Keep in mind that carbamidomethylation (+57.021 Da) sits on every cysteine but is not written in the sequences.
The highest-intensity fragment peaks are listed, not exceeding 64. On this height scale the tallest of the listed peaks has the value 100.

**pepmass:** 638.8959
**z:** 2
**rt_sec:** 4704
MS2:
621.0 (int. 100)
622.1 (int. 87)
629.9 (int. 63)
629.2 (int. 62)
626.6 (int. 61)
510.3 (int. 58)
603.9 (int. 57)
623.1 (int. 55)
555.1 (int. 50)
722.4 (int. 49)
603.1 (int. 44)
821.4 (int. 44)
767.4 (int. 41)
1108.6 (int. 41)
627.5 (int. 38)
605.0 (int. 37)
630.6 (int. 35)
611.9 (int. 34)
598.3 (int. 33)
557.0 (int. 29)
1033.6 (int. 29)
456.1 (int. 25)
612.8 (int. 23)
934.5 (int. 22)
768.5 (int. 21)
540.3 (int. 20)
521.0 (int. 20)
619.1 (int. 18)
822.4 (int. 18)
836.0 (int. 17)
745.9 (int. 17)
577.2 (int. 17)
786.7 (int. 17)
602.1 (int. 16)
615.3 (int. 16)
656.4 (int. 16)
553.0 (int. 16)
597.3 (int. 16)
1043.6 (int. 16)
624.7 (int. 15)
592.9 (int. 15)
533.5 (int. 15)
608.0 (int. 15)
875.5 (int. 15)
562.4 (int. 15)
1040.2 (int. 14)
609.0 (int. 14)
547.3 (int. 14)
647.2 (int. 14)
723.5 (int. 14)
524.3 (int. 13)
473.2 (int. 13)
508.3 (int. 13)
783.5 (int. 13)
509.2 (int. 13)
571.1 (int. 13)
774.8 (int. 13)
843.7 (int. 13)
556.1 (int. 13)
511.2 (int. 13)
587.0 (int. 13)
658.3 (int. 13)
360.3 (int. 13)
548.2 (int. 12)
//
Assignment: APPEILSLLVPK
Confidence: highly likely, 95%
Next best: none in contention
Mods: none | Precursor mass error: -2.3 ppm | Explained intensity: 21% | Backbone bonds with an ion: 6 of 11 | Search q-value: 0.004 | Measured neutral mass: 1275.777 Da | Residues the ladder does not order: A1-P2, P3-I5, S7-L8, P11-K12
Labelled peaks: y4 (456.1); b5 (508.3); y10++ (555.1); precursor-H2O++ (629.9); precursor-NH3++ (630.6); y6 (656.4); b8 (821.4); b8 M+1 (822.4); b9 (934.5); b10 (1033.6); y10 (1108.6)

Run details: Digestion protease: trypsin. Fragmentation = CID. Fragments were measured at unit resolution, so match them within 0.5 m/z.